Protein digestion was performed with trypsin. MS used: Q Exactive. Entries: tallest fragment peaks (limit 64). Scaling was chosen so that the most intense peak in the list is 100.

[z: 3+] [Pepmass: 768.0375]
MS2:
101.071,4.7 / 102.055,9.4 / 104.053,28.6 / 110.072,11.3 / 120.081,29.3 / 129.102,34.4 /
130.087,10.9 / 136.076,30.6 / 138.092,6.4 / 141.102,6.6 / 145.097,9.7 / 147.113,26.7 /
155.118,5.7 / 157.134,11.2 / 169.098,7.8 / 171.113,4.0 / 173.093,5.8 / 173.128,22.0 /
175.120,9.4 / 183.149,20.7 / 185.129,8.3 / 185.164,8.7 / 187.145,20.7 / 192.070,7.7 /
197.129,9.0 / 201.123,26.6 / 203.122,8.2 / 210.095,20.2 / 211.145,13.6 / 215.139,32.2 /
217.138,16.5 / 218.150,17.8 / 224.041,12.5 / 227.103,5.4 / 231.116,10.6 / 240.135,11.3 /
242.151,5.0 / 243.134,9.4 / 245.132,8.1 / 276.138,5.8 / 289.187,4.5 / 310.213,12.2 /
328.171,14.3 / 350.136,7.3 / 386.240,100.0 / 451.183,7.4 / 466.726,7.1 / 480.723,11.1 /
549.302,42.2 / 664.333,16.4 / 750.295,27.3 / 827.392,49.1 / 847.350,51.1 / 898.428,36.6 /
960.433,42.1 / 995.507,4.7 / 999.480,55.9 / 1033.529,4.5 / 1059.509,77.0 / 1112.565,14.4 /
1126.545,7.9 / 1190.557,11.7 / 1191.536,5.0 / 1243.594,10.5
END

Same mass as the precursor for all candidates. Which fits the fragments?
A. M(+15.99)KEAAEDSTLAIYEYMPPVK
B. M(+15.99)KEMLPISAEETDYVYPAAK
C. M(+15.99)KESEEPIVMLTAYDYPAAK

(C)
Number of matched b and y ions: 2 for A, 8 for B and 19 for C.

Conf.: high, 99%
Peak identities: 147.11 -> y1, 218.15 -> y2, 289.19 -> y3, 145.10 -> y3^2+, 386.24 -> y4, 549.30 -> y5, 664.33 -> y6, 827.39 -> y7, 898.43 -> y8, 999.48 -> y9, 1112.57 -> y10, 1243.59 -> y11, 276.14 -> b2, 750.30 -> b6, 847.35 -> b7, 960.43 -> b8, 480.72 -> b8^2+, 1059.51 -> b9, 1190.56 -> b10, 129.10 -> y1-H2O, 130.09 -> y1-NH3, 201.12 -> y2-NH3, 995.51 -> b9-CH4SO, 1126.55 -> b10-CH4SO, 141.10 -> int PA-CO, 169.10 -> int PA, 173.09 -> int TA, 183.15 -> int PI-CO, 187.15 -> int LT-CO, 197.13 -> int LT-H2O, 203.12 -> int VM-CO, 211.15 -> int PI, 215.14 -> int LT, 217.14 -> int ML-CO, 227.10 -> int EP, 231.12 -> int VM, 240.14 -> int PAA, 245.13 -> int ML, 310.21 -> int PIV, 350.14 -> int AYD, 451.18 -> int TAYD, 102.06 -> E immonium, 104.05 -> M immonium, 136.08 -> Y immonium